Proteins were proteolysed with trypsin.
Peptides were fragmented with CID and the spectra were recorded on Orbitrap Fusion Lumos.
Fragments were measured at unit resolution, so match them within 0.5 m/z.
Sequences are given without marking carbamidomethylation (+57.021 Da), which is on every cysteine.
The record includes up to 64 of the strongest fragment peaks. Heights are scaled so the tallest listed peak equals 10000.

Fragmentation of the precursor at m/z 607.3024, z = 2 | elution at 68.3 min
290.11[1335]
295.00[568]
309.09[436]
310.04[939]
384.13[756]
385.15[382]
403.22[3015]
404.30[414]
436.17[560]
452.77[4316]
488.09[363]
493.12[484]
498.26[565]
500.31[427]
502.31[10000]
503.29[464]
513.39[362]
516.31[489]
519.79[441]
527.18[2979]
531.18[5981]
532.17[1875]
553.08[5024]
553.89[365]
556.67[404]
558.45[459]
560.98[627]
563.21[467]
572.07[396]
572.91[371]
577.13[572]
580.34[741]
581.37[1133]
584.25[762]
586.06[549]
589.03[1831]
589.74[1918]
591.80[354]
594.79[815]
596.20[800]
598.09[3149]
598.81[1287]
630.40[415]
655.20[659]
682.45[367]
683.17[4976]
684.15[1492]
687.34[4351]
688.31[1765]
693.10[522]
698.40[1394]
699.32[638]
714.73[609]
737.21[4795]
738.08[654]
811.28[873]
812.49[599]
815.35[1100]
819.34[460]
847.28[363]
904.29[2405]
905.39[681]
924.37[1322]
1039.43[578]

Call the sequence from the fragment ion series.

In neutral form, the 2+ precursor at m/z 607.3024 has a mass of 1212.590 Da.

The y series is read from the C-terminus and starts from water plus a proton (19.018):
y2 290.11: +271.09 = a mass that would fit D + R
y3 403.22: +113.11 = L/I
y4 531.18: +127.96 = K/Q
y5 630.40: +99.22 = V
y6 687.34: +56.94 = G
y7 847.28: +159.94 = C(+57.02)
y8 904.29: +57.01 = G
The whole peptide (MH+) lies 309.31 above the last y ion, matching an unresolved gap

b series read N-terminus first; origin at a proton (1.007):
b ion 310.04: +309.03 = an unresolved gap
b ion 527.18: +217.14 = a mass that would fit C(+57.02) + G
b ion 584.25: +57.07 = G
b ion 683.17: +98.92 = V
b ion 811.28: +128.11 = K/Q
b ion 924.37: +113.09 = L/I
b ion 1039.43: +115.06 = D
Subtracting water and the last b ion from MH+: 156.16 = R

Reading, N- to C-terminus: [309.03]GCGV(K/Q)LDR (unresolved stretches are given as masses). Read L as L or I.

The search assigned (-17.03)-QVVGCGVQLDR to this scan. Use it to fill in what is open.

309.03 = (-17.03)-QVV (calculated 309.169)
Calculated mass 1212.592 Da; observed 1212.590 Da.

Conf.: confident
What each peak is:
| m/z | ion |
|---|---|
| 290.11 | y2 |
| 310.04 | b3 |
| 403.22 | y3 |
| 404.30 | y3 isotope |
| 452.77 | y8++ |
| 502.31 | y9++ |
| 527.18 | b5 |
| 531.18 | y4 |
| 532.17 | y4 isotope |
| 584.25 | b6 |
| 598.09 | prec-H2O++ |
| 630.40 | y5 |
| 655.20 | a7 |
| 683.17 | b7 |
| 684.15 | b7 isotope |
| 687.34 | y6 |
| 688.31 | y6 isotope |
| 811.28 | b8 |
| 847.28 | y7 |
| 904.29 | y8 |
| 905.39 | y8 isotope |
| 924.37 | b9 |
| 1039.43 | b10 |